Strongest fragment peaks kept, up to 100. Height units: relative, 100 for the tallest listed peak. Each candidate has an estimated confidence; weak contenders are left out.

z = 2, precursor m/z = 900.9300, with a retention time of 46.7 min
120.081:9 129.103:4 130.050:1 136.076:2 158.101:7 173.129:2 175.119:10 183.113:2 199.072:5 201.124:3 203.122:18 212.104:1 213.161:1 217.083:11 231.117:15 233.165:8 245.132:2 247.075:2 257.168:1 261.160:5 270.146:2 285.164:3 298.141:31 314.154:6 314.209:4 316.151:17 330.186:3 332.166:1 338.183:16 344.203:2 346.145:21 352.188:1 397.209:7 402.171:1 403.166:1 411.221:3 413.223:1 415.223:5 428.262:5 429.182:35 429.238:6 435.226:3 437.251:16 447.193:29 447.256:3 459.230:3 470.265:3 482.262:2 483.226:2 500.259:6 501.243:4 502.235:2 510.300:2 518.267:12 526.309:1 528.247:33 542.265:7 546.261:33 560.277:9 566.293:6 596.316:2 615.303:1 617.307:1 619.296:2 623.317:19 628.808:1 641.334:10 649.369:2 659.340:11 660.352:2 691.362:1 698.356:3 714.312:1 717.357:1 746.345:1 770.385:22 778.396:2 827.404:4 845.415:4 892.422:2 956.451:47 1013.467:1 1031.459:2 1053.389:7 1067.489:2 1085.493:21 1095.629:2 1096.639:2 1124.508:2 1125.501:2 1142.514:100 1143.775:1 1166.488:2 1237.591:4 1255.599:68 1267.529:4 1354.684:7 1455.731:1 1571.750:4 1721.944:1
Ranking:
1) MVDTVIGEGEFGEVYR (confidence 0.99)
PTMs: none | Precursor error: +3.0 ppm | Matched intensity: 80% | Cleavages seen: 13 of 15 | Protein: Ephrin type-A receptor 1 (EPHA1, P21709) | Species: Homo sapiens | Precursor neutral mass: 1799.845 Da
Marked peaks: 120.081: Imm-F, 136.076: Imm-Y, 173.129: internal-TV-CO, 175.119: y1, 183.113: internal-TV-H2O, 199.072: internal-DT-H2O, 201.124: internal-TV, 203.122: a2, 213.161: internal-VI, 217.083: internal-DT, 231.117: b2, 298.141: internal-VDT-H2O, 314.209: internal-TVI, 316.151: internal-VDT, 338.183: y2, 346.145: b3, 415.223: internal-VDTV, 429.182: b4-H2O, 429.238: internal-DTVI, 437.251: y3, 447.193: b4, 518.267: a5, 528.247: b5-H2O, 546.261: b5, 566.293: y4, 619.296: y11-H2O++, 623.317: y5, 641.334: b6-H2O, 659.340: b6, 698.356: b7-H2O, 770.385: y6, 827.404: b8-H2O, 845.415: b8, 892.422: p-NH3++, 956.451: y8, 1013.467: b10-H2O, 1067.489: y9-H2O, 1085.493: y9, 1124.508: y10-H2O, 1142.514: y10, 1237.591: y11-H2O, 1255.599: y11

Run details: organism=Homo sapiens. Dissociation method: HCD.